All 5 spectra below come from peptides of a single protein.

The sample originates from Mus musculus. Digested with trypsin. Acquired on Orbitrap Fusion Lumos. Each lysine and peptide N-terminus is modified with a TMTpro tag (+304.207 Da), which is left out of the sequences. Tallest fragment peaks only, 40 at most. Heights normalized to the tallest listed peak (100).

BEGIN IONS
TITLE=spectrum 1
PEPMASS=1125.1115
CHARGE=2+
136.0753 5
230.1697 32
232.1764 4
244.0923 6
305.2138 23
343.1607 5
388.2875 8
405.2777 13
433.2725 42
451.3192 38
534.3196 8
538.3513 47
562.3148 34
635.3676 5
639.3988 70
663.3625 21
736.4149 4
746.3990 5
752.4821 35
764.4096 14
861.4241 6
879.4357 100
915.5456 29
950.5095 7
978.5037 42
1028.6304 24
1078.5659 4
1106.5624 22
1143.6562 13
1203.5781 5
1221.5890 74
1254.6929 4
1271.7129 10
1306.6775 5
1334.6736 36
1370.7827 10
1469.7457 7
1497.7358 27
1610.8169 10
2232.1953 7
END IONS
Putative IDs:
  QETTDVQDLYITSK, probability 0.99
Ions assigned: 136.0753: Imm-Y | 244.0923: internal QD | 305.2138: whole tag | 343.1607: internal DVQ | 405.2777: a1 | 433.2725: b1 | 451.3192: y1 | 534.3196: a2 | 538.3513: y2 | 562.3148: b2 | 635.3676: a3 | 639.3988: y3 | 663.3625: b3 | 736.4149: a4 | 746.3990: b4-H2O | 752.4821: y4 | 764.4096: b4 | 861.4241: b5-H2O | 879.4357: b5 | 915.5456: y5 | 950.5095: a6 | 978.5037: b6 | 1028.6304: y6 | 1078.5659: a7 | 1106.5624: b7 | 1143.6562: y7 | 1203.5781: b8-H2O | 1221.5890: b8 | 1254.6929: y8-NH3 | 1271.7129: y8 | 1306.6775: a9 | 1334.6736: b9 | 1370.7827: y9 | 1469.7457: a10 | 1497.7358: b10 | 1610.8169: b11

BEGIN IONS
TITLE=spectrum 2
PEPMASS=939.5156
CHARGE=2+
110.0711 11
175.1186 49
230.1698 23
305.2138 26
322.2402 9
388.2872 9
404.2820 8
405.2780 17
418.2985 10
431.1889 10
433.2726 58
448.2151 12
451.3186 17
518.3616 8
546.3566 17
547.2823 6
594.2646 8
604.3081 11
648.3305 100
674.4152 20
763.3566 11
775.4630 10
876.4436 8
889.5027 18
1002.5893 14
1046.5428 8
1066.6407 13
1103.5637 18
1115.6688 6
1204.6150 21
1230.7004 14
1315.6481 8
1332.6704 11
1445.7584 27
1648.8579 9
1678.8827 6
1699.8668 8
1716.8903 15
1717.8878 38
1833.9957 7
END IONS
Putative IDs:
  QLQTGGIIDTVTGDR, probability 0.99
Ions assigned: 175.1186: y1 | 305.2138: whole tag | 405.2780: a1 | 431.1889: y4-NH3 | 433.2726: b1 | 448.2151: y4 | 518.3616: a2 | 546.3566: b2 | 547.2823: y5 | 648.3305: y6 | 674.4152: b3 | 763.3566: y7 | 775.4630: b4 | 876.4436: y8 | 889.5027: b6 | 1002.5893: b7 | 1046.5428: y10 | 1103.5637: y11 | 1115.6688: b8 | 1204.6150: y12 | 1230.7004: b9 | 1315.6481: y13-NH3 | 1332.6704: y13 | 1445.7584: y14

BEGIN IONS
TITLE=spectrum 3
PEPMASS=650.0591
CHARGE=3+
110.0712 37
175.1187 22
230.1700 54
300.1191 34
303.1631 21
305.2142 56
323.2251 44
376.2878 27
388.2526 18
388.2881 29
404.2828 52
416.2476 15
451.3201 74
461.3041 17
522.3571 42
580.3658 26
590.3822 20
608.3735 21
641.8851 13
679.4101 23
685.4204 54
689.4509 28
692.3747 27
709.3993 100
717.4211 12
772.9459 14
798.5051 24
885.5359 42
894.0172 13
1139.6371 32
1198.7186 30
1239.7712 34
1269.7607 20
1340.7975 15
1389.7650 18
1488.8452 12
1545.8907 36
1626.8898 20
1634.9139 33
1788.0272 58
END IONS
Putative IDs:
  VGFAAGKPPVSGPR, probability 0.99
Ions assigned: 175.1187: y1 | 305.2142: whole tag | 376.2878: a1 | 404.2828: b1 | 461.3041: b2 | 608.3735: b3 | 679.4101: b4 | 692.3747: y7-NH3 | 709.3993: y7 | 772.9459: y13++ | 1198.7186: y9 | 1239.7712: b7 | 1269.7607: y10 | 1340.7975: y11

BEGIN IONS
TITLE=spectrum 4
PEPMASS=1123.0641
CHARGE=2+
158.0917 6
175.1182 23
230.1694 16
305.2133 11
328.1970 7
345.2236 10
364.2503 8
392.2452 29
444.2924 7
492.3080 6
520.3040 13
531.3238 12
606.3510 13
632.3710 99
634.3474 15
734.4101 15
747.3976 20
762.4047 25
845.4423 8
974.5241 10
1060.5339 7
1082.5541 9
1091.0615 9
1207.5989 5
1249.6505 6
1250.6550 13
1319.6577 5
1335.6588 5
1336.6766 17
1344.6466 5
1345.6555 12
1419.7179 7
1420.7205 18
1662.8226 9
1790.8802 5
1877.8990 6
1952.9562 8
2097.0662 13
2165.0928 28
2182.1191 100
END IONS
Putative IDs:
  SQNQM(ox)SQFQVDTSVGLR, probability 0.99
Ions assigned: 158.0917: y1-NH3 | 175.1182: y1 | 305.2133: whole tag | 328.1970: y3-NH3 | 345.2236: y3 | 364.2503: a1 | 392.2452: b1 | 444.2924: y4 | 492.3080: a2 | 520.3040: b2 | 531.3238: y5 | 606.3510: a3 | 632.3710: y6 | 634.3474: b3 | 734.4101: a4 | 747.3976: y7 | 762.4047: b4 | 845.4423: b5-CH4SO | 974.5241: y9 | 1060.5339: b7-CH4SO | 1091.0615: prec-CH4SO++ | 1207.5989: b8-CH4SO | 1249.6505: y11 | 1319.6577: y12-NH3 | 1335.6588: b9-CH4SO | 1336.6766: y12 | 1419.7179: y13-CH4SO

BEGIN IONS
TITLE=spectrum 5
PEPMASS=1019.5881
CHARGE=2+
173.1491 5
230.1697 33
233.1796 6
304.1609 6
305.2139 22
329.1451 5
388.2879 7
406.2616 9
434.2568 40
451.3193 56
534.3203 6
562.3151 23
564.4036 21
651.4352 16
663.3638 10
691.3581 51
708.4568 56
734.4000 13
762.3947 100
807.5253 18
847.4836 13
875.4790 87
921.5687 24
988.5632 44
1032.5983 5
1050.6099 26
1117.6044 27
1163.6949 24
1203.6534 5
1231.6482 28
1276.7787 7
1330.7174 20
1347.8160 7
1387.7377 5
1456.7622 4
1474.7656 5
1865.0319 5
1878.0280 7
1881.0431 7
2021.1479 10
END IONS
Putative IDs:
  EQEAIIENVGSLK, probability 0.99
Ions assigned: 305.2139: whole tag | 329.1451: internal QEA | 406.2616: a1 | 434.2568: b1 | 451.3193: y1 | 534.3203: a2 | 562.3151: b2 | 564.4036: y2 | 651.4352: y3 | 663.3638: a3 | 691.3581: b3 | 708.4568: y4 | 734.4000: a4 | 762.3947: b4 | 807.5253: y5 | 847.4836: a5 | 875.4790: b5 | 921.5687: y6 | 988.5632: b6 | 1032.5983: y7-H2O | 1050.6099: y7 | 1117.6044: b7 | 1163.6949: y8 | 1203.6534: a8 | 1231.6482: b8 | 1276.7787: y9 | 1330.7174: b9 | 1347.8160: y10 | 1387.7377: b10 | 1456.7622: b11-H2O | 1474.7656: b11

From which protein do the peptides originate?
Microtubule-actin cross-linking factor 1, isoforms 1/2/3/4 (Macf1, Q9QXZ0).